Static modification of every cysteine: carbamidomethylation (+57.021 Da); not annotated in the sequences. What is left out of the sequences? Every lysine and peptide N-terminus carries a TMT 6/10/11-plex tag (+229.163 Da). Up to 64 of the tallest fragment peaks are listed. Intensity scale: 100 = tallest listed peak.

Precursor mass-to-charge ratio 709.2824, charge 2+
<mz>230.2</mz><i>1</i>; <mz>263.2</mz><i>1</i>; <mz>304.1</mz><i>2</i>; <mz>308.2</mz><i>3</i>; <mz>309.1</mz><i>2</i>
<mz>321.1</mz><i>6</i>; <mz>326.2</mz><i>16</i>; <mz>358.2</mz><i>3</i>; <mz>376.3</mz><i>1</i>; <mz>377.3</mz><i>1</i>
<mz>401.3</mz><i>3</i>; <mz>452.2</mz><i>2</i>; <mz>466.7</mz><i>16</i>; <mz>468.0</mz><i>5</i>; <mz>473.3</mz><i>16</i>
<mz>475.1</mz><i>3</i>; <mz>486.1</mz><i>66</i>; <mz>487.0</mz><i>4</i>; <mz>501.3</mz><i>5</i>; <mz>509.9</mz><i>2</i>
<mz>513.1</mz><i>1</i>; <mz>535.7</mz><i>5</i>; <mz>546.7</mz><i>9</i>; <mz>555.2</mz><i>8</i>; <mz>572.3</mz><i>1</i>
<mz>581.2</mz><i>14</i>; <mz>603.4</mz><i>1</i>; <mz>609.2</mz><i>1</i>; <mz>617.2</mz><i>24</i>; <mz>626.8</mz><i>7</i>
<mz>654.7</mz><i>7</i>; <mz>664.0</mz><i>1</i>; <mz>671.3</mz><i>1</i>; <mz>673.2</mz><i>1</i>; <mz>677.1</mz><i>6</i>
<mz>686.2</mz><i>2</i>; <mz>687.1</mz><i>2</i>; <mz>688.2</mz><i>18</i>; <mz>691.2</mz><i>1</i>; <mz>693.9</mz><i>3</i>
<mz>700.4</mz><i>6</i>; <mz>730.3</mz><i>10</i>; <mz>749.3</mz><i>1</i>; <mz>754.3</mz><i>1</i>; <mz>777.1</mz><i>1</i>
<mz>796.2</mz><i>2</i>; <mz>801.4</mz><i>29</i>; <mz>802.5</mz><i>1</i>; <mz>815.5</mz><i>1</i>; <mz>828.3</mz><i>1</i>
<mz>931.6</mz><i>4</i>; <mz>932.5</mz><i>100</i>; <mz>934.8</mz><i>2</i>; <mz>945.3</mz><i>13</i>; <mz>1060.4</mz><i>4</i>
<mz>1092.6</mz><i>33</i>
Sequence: QDPCAMCCF, probability 0.99
Modifications: only the fixed ones
Formula: C54[13C]4H89N14[15N]O18S4
Monoisotopic mass: 1416.5497 Da
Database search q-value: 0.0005
Protein: Ribonuclease TUDOR 1 (PAPYR_394, A0ABQ8UVL2)
Location: 776-784
Protein's organism: Paratrimastix pyriformis
Observed mass: 1416.550 Da
Specificity: one end was not made by the enzyme
Order taken from the database: P3-C4, C8-F9
Fragment ions:
<mz>230.2</mz><i>1</i> <?>; <mz>263.2</mz><i>1</i> <?>; <mz>304.1</mz><i>2</i> <?>; <mz>308.2</mz><i>3</i> <y2-18>; <mz>309.1</mz><i>2</i> <?>
<mz>321.1</mz><i>6</i> <?>; <mz>326.2</mz><i>16</i> <y2>; <mz>358.2</mz><i>3</i> <b1>; <mz>376.3</mz><i>1</i> <?>; <mz>377.3</mz><i>1</i> <?>
<mz>401.3</mz><i>3</i> <?>; <mz>452.2</mz><i>2</i> <?>; <mz>466.7</mz><i>16</i> <?>; <mz>468.0</mz><i>5</i> <?>; <mz>473.3</mz><i>16</i> <b2>
<mz>475.1</mz><i>3</i> <?>; <mz>486.1</mz><i>66</i> <y3>; <mz>487.0</mz><i>4</i> <y3 M+1>; <mz>501.3</mz><i>5</i> <?>; <mz>509.9</mz><i>2</i> <?>
<mz>513.1</mz><i>1</i> <?>; <mz>535.7</mz><i>5</i> <?>; <mz>546.7</mz><i>9</i> <?>; <mz>555.2</mz><i>8</i> <?>; <mz>572.3</mz><i>1</i> <?>
<mz>581.2</mz><i>14</i> <?>; <mz>603.4</mz><i>1</i> <?>; <mz>609.2</mz><i>1</i> <?>; <mz>617.2</mz><i>24</i> <y4>; <mz>626.8</mz><i>7</i> <?>
<mz>654.7</mz><i>7</i> <?>; <mz>664.0</mz><i>1</i> <?>; <mz>671.3</mz><i>1</i> <?>; <mz>673.2</mz><i>1</i> <?>; <mz>677.1</mz><i>6</i> <?>
<mz>686.2</mz><i>2</i> <?>; <mz>687.1</mz><i>2</i> <?>; <mz>688.2</mz><i>18</i> <y5>; <mz>691.2</mz><i>1</i> <?>; <mz>693.9</mz><i>3</i> <?>
<mz>700.4</mz><i>6</i> <p-18^2>; <mz>730.3</mz><i>10</i> <b4>; <mz>749.3</mz><i>1</i> <?>; <mz>754.3</mz><i>1</i> <?>; <mz>777.1</mz><i>1</i> <?>
<mz>796.2</mz><i>2</i> <?>; <mz>801.4</mz><i>29</i> <b5>; <mz>802.5</mz><i>1</i> <b5 M+1>; <mz>815.5</mz><i>1</i> <?>; <mz>828.3</mz><i>1</i> <?>
<mz>931.6</mz><i>4</i> <?>; <mz>932.5</mz><i>100</i> <b6>; <mz>934.8</mz><i>2</i> <?>; <mz>945.3</mz><i>13</i> <y7>; <mz>1060.4</mz><i>4</i> <y8>
<mz>1092.6</mz><i>33</i> <b7>

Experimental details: In terms of species, the sample is from Paratrimastix pyriformis. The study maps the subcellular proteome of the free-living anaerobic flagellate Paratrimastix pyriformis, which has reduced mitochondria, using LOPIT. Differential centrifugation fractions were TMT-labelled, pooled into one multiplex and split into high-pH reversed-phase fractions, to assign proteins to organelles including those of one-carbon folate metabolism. Digestion protease: trypsin. Tandem mass spectra were obtained on Orbitrap Fusion by means of CID fragmentation. Fragments were measured at unit resolution, so match them within 0.5 m/z.